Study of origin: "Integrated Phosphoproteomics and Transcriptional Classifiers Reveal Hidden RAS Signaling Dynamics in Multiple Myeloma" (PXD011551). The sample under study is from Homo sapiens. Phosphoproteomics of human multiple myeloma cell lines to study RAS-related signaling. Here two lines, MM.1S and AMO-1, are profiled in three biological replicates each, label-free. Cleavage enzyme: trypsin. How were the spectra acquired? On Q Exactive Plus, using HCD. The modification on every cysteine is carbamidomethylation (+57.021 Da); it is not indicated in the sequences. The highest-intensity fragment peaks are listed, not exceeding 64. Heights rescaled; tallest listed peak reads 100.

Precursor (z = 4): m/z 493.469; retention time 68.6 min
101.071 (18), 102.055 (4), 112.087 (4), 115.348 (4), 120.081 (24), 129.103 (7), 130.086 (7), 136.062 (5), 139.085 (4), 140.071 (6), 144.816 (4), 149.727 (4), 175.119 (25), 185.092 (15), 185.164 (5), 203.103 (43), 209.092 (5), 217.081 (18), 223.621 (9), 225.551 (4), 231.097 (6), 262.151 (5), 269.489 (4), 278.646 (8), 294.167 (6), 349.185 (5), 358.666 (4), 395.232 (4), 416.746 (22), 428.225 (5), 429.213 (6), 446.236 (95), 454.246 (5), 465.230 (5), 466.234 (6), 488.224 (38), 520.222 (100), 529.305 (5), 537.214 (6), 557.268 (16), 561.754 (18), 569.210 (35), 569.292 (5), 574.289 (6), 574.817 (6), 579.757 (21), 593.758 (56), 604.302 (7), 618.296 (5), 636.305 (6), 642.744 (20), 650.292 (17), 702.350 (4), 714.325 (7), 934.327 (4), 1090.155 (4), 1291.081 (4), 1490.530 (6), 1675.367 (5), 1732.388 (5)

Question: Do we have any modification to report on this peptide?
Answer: Yes, as follows: phosphorylation on S3 and oxidation on M4.

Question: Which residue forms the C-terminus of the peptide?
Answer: R = arginine.

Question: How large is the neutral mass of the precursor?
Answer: That works out to 1969.847 Da: (m/z − 1.00728) × 4.

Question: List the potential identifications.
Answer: RHS(+79.97)M(+15.99)REEDFIQPSSR
Probability: 99%

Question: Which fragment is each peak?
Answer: 101.071 -> Imm-Q | 102.055 -> Imm-E | 112.087 -> Imm-R-NH3 | 120.081 -> Imm-F | 175.119 -> y1 | 185.092 -> int(PS) | 223.621 -> y4(2+) | 262.151 -> y2 | 278.646 -> y5-H2O(2+) | 294.167 -> b2 | 349.185 -> y3 | 428.225 -> y4-H2O | 429.213 -> y4-NH3 | 446.236 -> y4 | 466.234 -> y8-H2O(2+) | 520.222 -> b8-H3PO4(2+) | 557.268 -> y5-NH3 | 569.210 -> b8(2+) | 574.289 -> y5 | 593.758 -> b9-H3PO4(2+) | 642.744 -> b9(2+) | 650.292 -> b10-H3PO4(2+) | 714.325 -> b11-H3PO4(2+)

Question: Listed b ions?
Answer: b2, b8 and b9.

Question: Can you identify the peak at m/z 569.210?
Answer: m/z 569.210 is b8(2+): the first 8 residues (RHSMREED), charge 2+.